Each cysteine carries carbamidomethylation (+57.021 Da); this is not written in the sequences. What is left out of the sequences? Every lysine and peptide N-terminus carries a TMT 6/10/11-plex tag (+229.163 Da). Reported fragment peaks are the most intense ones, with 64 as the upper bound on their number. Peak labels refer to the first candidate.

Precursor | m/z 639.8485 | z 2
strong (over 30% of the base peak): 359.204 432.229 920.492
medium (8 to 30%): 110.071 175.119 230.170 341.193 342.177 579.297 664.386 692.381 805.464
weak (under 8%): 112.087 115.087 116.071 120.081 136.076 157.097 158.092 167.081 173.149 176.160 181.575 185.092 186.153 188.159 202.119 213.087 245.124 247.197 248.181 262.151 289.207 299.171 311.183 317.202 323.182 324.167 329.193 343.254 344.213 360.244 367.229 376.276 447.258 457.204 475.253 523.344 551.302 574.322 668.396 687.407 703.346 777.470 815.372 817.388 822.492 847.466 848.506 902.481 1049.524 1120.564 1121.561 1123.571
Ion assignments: 175.119 -> y1 +R | 262.151 -> y2 +S | 359.204 -> y3 +P | 847.466 -> y7 | 317.202 -> b1 +S | 432.229 -> b2 +D | 579.297 -> b3 +F | 692.381 -> b4 +L | 805.464 -> b5 +L | 920.492 -> b6 +D | 158.092 -> y1-NH3 | 245.124 -> y2-NH3 | 341.193 -> y3-H2O | 342.177 -> y3-NH3 | 457.204 -> y4-NH3 | 902.481 -> b6-H2O | 289.207 -> a1 | 551.302 -> a3 | 664.386 -> a4 | 777.470 -> a5 | 157.097 -> internal PS-CO | 167.081 -> internal PS-H2O | 185.092 -> internal PS | 213.087 -> internal DP | 112.087 -> imm(R-NH3) | 120.081 -> imm(F) | 230.170 -> whole tag
Suggested sequence: SDFLLDPSR
Conf.: 99%
Elemental formula: C54[13C]4H92N13[15N]O18
Monoisotopic mass: 1277.6819 Da
Matched intensity: 78%
Cleavages seen: 8 of 8
From protein: GRB2-associated and regulator of MAPK protein (Garem1, Q3UFT3)
Position in protein: 639-647
Organism: Mus musculus
Precursor neutral mass: 1277.682 Da
Stretches of unproven order: none

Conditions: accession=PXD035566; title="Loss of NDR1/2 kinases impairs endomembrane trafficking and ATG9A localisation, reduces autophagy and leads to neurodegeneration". Source organism: Mus musculus. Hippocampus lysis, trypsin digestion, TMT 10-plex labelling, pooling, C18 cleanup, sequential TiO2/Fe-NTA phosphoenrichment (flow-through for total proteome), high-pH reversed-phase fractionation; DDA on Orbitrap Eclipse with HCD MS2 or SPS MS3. The sample: strain: C57BL/6J background; material: hippocampus; time: postnatal day 20; extract: total proteome (phospho-enrichment flow-through), high-pH reversed-phase fraction; tmt mix: 5 control and 5 Ndr1/2 double knockout hippocampi; fraction: high-pH fraction 4. The peptides result from digestion with trypsin. How were the spectra acquired? On Orbitrap Eclipse, using HCD.